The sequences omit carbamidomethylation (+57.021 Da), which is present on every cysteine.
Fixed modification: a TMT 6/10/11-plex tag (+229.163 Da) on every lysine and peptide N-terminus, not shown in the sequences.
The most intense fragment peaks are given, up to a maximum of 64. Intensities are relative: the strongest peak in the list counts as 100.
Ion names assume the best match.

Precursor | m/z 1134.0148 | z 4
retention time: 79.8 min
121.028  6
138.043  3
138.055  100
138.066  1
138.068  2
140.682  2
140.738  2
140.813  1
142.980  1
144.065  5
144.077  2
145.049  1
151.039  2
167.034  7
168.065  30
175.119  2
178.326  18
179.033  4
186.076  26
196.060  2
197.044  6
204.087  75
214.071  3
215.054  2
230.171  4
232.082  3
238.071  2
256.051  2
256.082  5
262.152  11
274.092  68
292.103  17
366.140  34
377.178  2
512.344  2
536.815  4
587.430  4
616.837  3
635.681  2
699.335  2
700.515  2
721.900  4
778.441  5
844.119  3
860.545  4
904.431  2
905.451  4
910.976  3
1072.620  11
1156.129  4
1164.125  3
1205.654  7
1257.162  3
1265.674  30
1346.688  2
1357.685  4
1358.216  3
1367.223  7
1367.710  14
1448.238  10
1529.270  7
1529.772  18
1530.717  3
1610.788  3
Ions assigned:
y_1: 175.12
y_2: 262.15
y_3: 377.18
b_1: 587.43
b_2: 700.52
b_3: 860.55
b_5: 1072.62
b_5^2: 536.82
b_6^2: 616.84
b_8^2: 721.90
b_9^2: 778.44
HexNAc fragment: 138.06
HexNAc fragment: 144.07
HexNAc-2H2O: 168.07
HexNAc-H2O: 186.08
HexNAc: 204.09
NeuAc-H2O: 274.09
NeuAc: 292.10
HexHexNAc: 366.14
Y1^3: 844.12
Y1^2: 1265.67
Y2^2: 1367.22
Y3^2: 1448.24
Y4^2: 1529.27
cleaved tag: 230.17
Y4^2 13C: 1529.77
Interpretation: KLCPDCPLLAPLN(+2204.77)DSR isolated at M+1 (prob. 90%)
Modifications: an N-glycan of composition HexNAc4Hex5NeuAc2 on N13
Chemical formula: C179[13C]8H309N31[15N]2O90S2
Bonds covered: 10 of 15
Source protein: Alpha-2-HS-glycoprotein (AHSG, P12763)
Location: 144-159
Protein's organism: Bos taurus
Residues the ladder does not order: P4-D5, P7-L8, A10-N13

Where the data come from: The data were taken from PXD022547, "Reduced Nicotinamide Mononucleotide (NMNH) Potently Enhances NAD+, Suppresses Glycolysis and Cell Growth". The sample originates from Homo sapiens. Conditions of this sample: material: cultured cells. Peptides were generated by digestion with trypsin. These are HCD spectra acquired on Orbitrap Fusion Lumos.